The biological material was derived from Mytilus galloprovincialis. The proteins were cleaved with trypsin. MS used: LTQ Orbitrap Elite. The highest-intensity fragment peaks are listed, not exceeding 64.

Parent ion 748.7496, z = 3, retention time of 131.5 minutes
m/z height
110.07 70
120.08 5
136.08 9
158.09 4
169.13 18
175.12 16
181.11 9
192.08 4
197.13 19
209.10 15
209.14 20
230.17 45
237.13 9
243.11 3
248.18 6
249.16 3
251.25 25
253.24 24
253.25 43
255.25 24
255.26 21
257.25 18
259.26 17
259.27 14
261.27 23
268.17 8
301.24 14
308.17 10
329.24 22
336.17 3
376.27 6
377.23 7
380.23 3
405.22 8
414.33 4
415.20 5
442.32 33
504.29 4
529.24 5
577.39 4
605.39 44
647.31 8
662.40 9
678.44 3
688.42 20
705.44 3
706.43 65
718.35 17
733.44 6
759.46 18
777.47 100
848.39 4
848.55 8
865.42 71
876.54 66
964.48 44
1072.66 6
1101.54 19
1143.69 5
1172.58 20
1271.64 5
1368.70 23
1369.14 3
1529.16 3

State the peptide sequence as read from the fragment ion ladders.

For precursor m/z 748.7496 and charge 3+: neutral mass 2243.227 Da.

y ions in order from the C-terminus, measured from water plus a proton (19.018):
y1 175.12: +156.10 = R
y(n) 647.31: +472.19 = an unread stretch
y(n) 718.35: +71.04 = A
y(n) 865.42: +147.07 = F
y(n) 964.48: +99.06 = V
y(n) 1101.54: +137.06 = H
y(n) 1172.58: +71.04 = A
y(n) 1271.64: +99.06 = V
y(n) 1368.70: +97.06 = P
Interval from the last y ion to the full peptide (MH+): 875.53 = an unread stretch

b ions: N-terminus first, starting mass one proton (1.007):
b1 329.24: +328.23 = V with the terminal +229.16
b2 442.32: +113.08 = L/I
b3 605.39: +163.07 = Y
b4 706.43: +101.04 = T
b5 777.47: +71.04 = A
b6 876.54: +99.07 = V
b8 1072.66: +196.12 = a gap that fits P + V (order open)
b9 1143.69: +71.03 = A

Result: [TMT6plex]-VLYTAVPVAHVFA[472.19 Da]R, incomplete where a mass is shown. L stands for leucine or isoleucine, which have the same mass.

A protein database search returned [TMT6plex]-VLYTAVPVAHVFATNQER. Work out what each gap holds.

The gap of 472.19 is TNQE, calculated 472.192.
Total: 2243.227 Da calculated, 2243.227 Da from the precursor.

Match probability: 99%
Peaks accounted for: 777.47 is b5 | 865.42 is y7 | 110.07 is Imm-H | 876.54 is b6 | 706.43 is b4 | 230.17 is intact tag | 964.48 is y8 | 605.39 is b3 | 442.32 is b2 | 1368.70 is y12 | 329.24 is b1 | 1172.58 is y10 | 688.42 is b4-H2O | 209.14 is internal-HV-CO | 1101.54 is y9 | 197.13 is internal-VP | 169.13 is internal-VP-CO | 759.46 is b5-H2O | 718.35 is y6 | 175.12 is y1 | 209.10 is internal-AH | 301.24 is a1 | 308.17 is internal-VAH | 237.13 is internal-HV | 136.08 is Imm-Y | 181.11 is internal-AH-CO | 647.31 is y5 | 268.17 is internal-AVP | 405.22 is internal-PVAH | 848.55 is a6 | 1072.66 is b8 | 1271.64 is y11 | 529.24 is y4-NH3 | 1143.69 is b9 | 120.08 is Imm-F | 415.20 is y3-NH3 | 577.39 is a3 | 158.09 is y1-NH3 | 848.39 is y7-NH3 | 504.29 is internal-PVAHV | 414.33 is a2 | 243.11 is internal-NQ | 678.44 is a4